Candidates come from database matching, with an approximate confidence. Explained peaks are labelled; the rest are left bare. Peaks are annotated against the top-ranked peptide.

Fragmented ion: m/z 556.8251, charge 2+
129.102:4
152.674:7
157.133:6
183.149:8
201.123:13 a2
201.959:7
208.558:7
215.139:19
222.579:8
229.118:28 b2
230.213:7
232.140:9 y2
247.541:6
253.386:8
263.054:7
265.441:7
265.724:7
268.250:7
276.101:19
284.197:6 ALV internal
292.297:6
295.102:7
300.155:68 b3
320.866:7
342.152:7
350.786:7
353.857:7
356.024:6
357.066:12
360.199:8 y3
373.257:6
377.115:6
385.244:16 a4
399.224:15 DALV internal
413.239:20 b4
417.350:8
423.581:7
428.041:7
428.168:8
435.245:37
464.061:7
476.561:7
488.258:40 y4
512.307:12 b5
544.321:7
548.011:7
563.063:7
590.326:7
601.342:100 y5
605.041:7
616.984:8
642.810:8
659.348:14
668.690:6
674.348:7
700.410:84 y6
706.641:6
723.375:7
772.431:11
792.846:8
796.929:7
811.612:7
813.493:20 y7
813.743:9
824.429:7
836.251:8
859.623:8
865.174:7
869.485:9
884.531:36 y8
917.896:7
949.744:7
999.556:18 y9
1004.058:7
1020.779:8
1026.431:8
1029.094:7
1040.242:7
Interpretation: LDALVIQQGR
ID confidence: 0.99
Other candidates: n/a
Monoisotopic mass: 1111.6350 Da; Error: +0.6 ppm; Matched intensity: 49%; Cleavages seen: 8 of 9; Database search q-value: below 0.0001; Source protein: Chromatin-remodelling complex ATPase ISWI2 (CHLRE_12g508150v5, Q4JLR9); Precursor neutral mass: 1111.636 Da; Order taken from the database: G9-R10

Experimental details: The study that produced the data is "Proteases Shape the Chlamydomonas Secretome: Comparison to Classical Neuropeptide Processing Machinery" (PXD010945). Species of origin: Chlamydomonas reinhardtii. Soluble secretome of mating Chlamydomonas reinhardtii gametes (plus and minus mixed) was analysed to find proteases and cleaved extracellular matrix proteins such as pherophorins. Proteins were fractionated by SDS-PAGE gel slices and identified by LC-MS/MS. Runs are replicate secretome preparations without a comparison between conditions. The sample: material: soluble secretome of mating gametes; extract: SDS-PAGE gel slice, tryptic digest. The digestion used trypsin. Acquired on Orbitrap Fusion.